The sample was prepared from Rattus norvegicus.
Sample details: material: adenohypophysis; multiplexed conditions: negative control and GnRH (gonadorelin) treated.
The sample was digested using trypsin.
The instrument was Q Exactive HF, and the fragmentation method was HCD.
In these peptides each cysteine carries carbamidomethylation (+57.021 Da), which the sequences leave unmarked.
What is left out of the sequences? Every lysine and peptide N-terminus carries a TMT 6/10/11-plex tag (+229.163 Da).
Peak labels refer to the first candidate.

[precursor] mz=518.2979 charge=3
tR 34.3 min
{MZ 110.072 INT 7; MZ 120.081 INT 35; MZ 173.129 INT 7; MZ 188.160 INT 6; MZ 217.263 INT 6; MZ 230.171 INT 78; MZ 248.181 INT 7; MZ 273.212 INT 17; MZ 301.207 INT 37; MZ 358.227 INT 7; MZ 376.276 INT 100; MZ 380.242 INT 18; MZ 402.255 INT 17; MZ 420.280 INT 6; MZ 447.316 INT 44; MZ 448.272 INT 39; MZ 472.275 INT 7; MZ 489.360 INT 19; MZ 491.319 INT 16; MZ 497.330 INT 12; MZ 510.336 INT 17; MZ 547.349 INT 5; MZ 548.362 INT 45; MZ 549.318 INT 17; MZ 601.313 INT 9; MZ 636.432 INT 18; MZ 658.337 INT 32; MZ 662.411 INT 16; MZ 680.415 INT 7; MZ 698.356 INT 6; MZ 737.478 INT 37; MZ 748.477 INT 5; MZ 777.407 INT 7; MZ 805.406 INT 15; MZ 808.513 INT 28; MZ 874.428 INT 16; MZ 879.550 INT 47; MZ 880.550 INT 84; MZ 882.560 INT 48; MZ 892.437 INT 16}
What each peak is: y1 +K 376.276, y2 +A 447.316, y3 +T 548.362, y5 +SL 748.477, y6^2 +F 448.272, b1 +Q 358.227, b2 +N 472.275, b3 +E 601.313, b4 +G 658.337, b5 +F 805.406, b6 +S 892.437, b6-H2O 874.428, a5 777.407, F immonium 120.081, cleaved tag 230.171
Best match: QNEGFSLTAK, near certain
Calculated mass: 1551.8663 Da | Share of listed intensity explained: 48% | From protein: Complement C3 (C3, P01026) | Species: Rattus norvegicus